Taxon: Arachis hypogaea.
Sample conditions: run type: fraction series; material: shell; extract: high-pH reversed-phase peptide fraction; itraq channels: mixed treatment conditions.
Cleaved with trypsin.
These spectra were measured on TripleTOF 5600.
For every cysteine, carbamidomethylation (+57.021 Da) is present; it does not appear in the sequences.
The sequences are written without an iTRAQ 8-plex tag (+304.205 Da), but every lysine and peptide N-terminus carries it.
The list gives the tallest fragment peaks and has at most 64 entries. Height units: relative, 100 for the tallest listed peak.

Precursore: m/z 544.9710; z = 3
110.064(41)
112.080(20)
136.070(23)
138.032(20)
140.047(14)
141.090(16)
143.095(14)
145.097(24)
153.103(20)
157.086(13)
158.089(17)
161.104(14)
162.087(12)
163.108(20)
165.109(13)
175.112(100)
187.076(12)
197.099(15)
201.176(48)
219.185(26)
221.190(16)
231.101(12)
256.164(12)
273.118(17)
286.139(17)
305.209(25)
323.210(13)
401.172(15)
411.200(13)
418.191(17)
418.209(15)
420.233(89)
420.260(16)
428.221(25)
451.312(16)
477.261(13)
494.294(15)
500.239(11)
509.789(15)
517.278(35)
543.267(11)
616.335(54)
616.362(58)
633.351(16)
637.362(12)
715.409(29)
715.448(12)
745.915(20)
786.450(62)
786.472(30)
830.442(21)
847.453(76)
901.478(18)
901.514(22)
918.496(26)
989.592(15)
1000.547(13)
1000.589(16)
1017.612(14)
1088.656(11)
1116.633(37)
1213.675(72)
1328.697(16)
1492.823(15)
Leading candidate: DGRVDAVVVGADR
Confidence in the match: almost certain
Other contenders: none in contention
Modified residues: only the fixed ones
Elemental formula: C61[13C]7H117N22[15N]O23
Bond coverage: 9 of 12
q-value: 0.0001
Protein's organism: Arachis hypogaea
Observed mass: 1631.891 Da
Order not fixed by the main ion series: G10-R13
Ions assigned:
110.064(41) none
112.080(20) none
136.070(23) none
138.032(20) none
140.047(14) none
141.090(16) none
143.095(14) none
145.097(24) none
153.103(20) none
157.086(13) none
158.089(17) none
161.104(14) none
162.087(12) none
163.108(20) none
165.109(13) none
175.112(100) none
187.076(12) none
197.099(15) none
201.176(48) none
219.185(26) none
221.190(16) none
231.101(12) none
256.164(12) VVG internal
273.118(17) y2-17
286.139(17) VDA internal
305.209(25) none
323.210(13) none
401.172(15) y4-17
411.200(13) none
418.191(17) none
418.209(15) y4
420.233(89) b1
420.260(16) none
428.221(25) none
451.312(16) none
477.261(13) b2
494.294(15) none
500.239(11) y5-17
509.789(15) none
517.278(35) y5
543.267(11) none
616.335(54) y6
616.362(58) none
633.351(16) b3
637.362(12) none
715.409(29) y7
715.448(12) none
745.915(20) none
786.450(62) y8
786.472(30) none
830.442(21) b5-17
847.453(76) b5
901.478(18) y9
901.514(22) none
918.496(26) b6
989.592(15) none
1000.547(13) y10
1000.589(16) none
1017.612(14) none
1088.656(11) none
1116.633(37) b8
1213.675(72) y12
1328.697(16) none
1492.823(15) none